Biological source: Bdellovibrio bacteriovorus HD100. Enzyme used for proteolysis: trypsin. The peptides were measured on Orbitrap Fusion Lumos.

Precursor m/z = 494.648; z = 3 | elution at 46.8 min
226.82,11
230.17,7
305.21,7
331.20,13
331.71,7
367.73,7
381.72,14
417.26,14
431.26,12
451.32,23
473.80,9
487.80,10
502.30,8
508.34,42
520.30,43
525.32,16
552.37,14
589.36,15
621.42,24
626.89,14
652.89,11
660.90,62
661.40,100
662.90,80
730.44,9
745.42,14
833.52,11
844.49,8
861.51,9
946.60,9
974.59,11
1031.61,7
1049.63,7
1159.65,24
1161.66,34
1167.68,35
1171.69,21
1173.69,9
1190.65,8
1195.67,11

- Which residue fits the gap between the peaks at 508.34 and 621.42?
  The residue mass of leucine or isoleucine (L/I) is 113.08, which matches the gap of 113.08.

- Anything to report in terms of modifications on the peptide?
  Yes, namely a TMTpro tag on the N-terminus and a TMTpro tag on K8.

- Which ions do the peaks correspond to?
  305.21 intact tag
331.20 b3++
381.72 b4++
431.26 b5++
451.32 y1
487.80 b6++
508.34 y2
621.42 y3
661.40 b3
745.42 b4-NH3
833.52 a5
844.49 b5-NH3
861.51 b5
946.60 a6
974.59 b6
1031.61 b7

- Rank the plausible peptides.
  (tmtpro)-RAETVLGK(tmtpro)
Estimated confidence: very strong

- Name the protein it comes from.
  Survival protein SurA (surA, Q6MRQ7), residues 187 to 194.